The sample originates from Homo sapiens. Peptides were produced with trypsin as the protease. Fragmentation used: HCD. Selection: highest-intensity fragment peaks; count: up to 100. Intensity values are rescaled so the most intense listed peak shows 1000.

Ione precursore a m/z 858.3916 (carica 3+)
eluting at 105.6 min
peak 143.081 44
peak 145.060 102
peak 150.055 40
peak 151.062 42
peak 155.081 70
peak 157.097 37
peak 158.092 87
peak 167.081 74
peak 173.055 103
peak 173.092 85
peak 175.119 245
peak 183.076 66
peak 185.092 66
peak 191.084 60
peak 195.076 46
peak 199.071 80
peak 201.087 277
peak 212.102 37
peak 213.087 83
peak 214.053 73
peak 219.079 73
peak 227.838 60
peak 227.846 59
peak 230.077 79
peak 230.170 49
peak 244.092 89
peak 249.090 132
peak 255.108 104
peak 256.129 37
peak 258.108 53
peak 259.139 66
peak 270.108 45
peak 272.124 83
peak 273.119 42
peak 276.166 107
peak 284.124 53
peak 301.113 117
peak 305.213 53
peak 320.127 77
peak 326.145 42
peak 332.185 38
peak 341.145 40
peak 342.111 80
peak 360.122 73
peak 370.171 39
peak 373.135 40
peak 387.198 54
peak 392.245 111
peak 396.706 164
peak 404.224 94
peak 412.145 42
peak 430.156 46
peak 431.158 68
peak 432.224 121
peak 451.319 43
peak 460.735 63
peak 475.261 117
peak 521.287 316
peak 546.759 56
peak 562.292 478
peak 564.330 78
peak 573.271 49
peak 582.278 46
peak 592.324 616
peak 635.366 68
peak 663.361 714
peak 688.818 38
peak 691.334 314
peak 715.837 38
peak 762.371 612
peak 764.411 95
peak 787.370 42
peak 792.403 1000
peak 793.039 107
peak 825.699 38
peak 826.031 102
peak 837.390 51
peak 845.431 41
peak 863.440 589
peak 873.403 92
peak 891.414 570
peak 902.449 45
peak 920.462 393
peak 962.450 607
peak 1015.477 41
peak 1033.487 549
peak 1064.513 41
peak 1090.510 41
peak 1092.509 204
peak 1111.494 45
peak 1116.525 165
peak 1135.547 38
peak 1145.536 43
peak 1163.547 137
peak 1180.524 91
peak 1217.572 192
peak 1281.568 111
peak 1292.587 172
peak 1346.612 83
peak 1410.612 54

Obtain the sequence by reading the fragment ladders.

Neutral precursor mass: 2572.153 Da, from m/z 858.3916 at charge 3+.

Beginning at water plus a proton (19.018), read the y ions from the C-terminus:
y1 175.119: +156.101 = R
y2 276.166: +101.047 = T
y3 404.224: +128.058 = Q
y4 475.261: +71.037 = A
y5 562.292: +87.031 = S
y6 691.334: +129.042 = E
y7 762.371: +71.037 = A
y8 891.414: +129.043 = E
y9 962.450: +71.036 = A
y10 1033.487: +71.037 = A
y11 1180.524: +147.037 = M(+15.99)
y12 1281.568: +101.044 = T
y13 1410.612: +129.044 = E
Going from the last y ion to the whole peptide (MH+): 1162.55 = a gap that this step does not resolve

Beginning at a proton (1.007), read the b ions from the N-terminus:
b1 392.245: +391.238 = S with the terminal +304.21
b2 521.287: +129.042 = E
b3 592.324: +71.037 = A
b4 663.361: +71.037 = A
b5 792.403: +129.042 = E
b6 863.440: +71.037 = A
b7 920.462: +57.022 = G
b9 1092.509: +172.047 = possibly D + G (order not shown)
b10 1163.547: +71.038 = A
b11 1292.587: +129.040 = E

That gives [TMTpro]-SEAAEAG<gap 172.047>AETM[Oxidation]AAEAESAQTR; these steps do not settle the rest.

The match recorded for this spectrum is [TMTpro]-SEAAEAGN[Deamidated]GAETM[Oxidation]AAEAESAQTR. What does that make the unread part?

- N[Deamidated]G: calculated 172.048, observed 172.047
Whole peptide: calculated 2572.152 Da, measured 2572.153.

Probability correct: 90%
Assignments:
mz,ion
143.081,internal AA
145.060,internal GN[Deamidated]-28
158.092,y1-17
173.055,internal GN[Deamidated]
173.092,internal EA-28
175.119,y1
183.076,internal EA-18
191.084,internal M[Oxidation]A-28
201.087,internal EA
219.079,internal M[Oxidation]A
230.077,internal GN[Deamidated]G
244.092,internal AGN[Deamidated]
249.090,internal TM[Oxidation]
258.108,internal EAG
259.139,y2-17
272.124,internal EAA
276.166,y2
301.113,internal AGN[Deamidated]G
305.213,intact tag
320.127,internal TM[Oxidation]A
373.135,internal EAGN[Deamidated]
387.198,y3-17
392.245,b1
404.224,y3
475.261,y4
521.287,b2
562.292,y5
564.330,a3
592.324,b3
635.366,a4
663.361,b4
691.334,y6
762.371,y7
764.411,a5
792.403,b5
845.431,b6-18
863.440,b6
873.403,y8-18
891.414,y8
902.449,b7-18
920.462,b7
962.450,y9
1015.477,y10-18
1033.487,y10
1064.513,a9
1092.509,b9
1116.525,y11-64
1135.547,a10
1145.536,b10-18
1163.547,b10
1180.524,y11
1217.572,y12-64
1281.568,y12
1292.587,b11
1346.612,y13-64
1410.612,y13